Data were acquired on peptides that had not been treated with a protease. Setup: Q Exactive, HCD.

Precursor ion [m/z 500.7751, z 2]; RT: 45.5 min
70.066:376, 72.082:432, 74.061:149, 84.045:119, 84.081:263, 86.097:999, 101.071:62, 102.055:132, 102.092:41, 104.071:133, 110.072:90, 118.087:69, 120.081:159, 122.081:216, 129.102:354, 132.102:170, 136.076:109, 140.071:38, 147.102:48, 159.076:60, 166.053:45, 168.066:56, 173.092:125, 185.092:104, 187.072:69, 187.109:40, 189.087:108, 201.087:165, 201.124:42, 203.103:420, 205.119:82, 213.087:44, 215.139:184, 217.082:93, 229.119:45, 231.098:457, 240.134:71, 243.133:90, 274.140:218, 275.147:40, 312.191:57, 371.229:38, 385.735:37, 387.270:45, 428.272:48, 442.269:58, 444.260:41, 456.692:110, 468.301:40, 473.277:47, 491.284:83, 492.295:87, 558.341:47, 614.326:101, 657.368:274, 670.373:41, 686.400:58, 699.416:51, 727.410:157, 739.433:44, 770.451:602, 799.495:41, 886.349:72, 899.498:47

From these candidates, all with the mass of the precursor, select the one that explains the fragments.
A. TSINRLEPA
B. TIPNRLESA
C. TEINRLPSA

Option C.

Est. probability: 0.99
Ion assignments: {"imm. P": 70.066, "a(1)": 74.061, "imm. E-H2O": 84.045, "imm. L/I": 86.097, "imm. E": 102.055, "y(2)-H2O": 159.076, "internal-PS": 185.092, "a(2)": 203.103, "b(2)-H2O": 213.087, "internal-EI-CO": 215.139, "b(2)": 231.098, "internal-EI": 243.133, "y(3)": 274.140, "b(5)": 614.326, "y(6)": 657.368, "a(6)": 699.416, "b(6)": 727.410, "y(7)": 770.451, "y(8)": 899.498}